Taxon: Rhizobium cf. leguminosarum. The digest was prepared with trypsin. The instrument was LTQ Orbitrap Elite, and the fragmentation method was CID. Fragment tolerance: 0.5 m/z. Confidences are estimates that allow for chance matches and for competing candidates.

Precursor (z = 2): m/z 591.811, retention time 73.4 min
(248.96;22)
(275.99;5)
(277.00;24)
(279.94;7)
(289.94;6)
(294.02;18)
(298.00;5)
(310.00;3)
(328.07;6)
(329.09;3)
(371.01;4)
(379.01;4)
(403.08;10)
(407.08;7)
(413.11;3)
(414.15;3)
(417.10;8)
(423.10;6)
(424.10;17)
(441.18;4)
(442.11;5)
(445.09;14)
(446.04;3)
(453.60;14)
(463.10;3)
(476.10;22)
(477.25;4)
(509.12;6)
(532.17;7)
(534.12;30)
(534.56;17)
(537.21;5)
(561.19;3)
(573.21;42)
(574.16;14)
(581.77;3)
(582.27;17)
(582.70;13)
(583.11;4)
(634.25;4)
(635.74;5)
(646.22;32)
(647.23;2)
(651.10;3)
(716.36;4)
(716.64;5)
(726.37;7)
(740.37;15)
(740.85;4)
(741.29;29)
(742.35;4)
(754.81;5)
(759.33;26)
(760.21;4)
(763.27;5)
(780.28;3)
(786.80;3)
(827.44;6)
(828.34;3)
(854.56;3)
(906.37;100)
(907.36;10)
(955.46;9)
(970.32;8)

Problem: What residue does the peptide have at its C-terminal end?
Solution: R, arginine.

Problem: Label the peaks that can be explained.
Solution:
mz,ion
906.37,y(7)
646.22,y(5)
741.29,y(6)-18
759.33,y(6)
277.00,b(2)
248.96,a(2)
424.10,b(3)
453.60,y(7)^2
582.70,prec-18^2
403.08,y(3)
907.36,y(7)+i
532.17,y(4)
763.27,b(6)-17
537.21,b(4)
760.21,y(6)+i
634.25,b(5)-17
780.28,b(6)
647.23,y(5)+i

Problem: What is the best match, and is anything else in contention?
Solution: YLFLNEIDR (almost certain, 99%)

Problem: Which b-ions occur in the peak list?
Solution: b2, b3, b4 and b6.

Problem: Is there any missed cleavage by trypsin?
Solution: The peptide contains none.

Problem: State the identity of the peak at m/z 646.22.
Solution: m/z 646.22 represents y(5), namely the last 5 residues (NEIDR), charge 1+.